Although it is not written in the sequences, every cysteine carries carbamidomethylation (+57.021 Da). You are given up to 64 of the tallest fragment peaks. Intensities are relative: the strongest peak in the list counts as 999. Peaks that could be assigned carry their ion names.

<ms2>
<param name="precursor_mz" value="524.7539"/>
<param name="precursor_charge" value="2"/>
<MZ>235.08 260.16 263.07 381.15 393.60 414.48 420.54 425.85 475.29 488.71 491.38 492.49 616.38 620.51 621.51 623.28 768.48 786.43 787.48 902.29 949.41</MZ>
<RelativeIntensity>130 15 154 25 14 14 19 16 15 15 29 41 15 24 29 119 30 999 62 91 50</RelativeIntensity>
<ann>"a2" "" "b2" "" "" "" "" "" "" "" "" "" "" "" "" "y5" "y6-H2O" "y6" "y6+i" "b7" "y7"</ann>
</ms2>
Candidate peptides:
1. VYYSM(+15.99)LEK - firm, 98%
PTMs: oxidation on M5
Theoretical neutral mass: 1047.4947 Da
Error: -1.4 ppm
Matched intensity: 86%
Protein match: Protein DltD (dltD, P39578)
Precursor neutral mass: 1047.493 Da
Order not fixed by the main ion series: S4-E7

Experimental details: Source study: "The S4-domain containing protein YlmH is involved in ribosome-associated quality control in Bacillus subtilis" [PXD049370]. Organism of origin: Bacillus subtilis subsp. subtilis str. 168. Sample details: strain: 168; material: cells; medium: LB; extract: anti-FLAG affinity pull-down, in-gel tryptic digest. Cleaved with trypsin. Analysis was carried out on Q Exactive Plus. Fragments were measured at unit resolution, so match them within 0.5 m/z.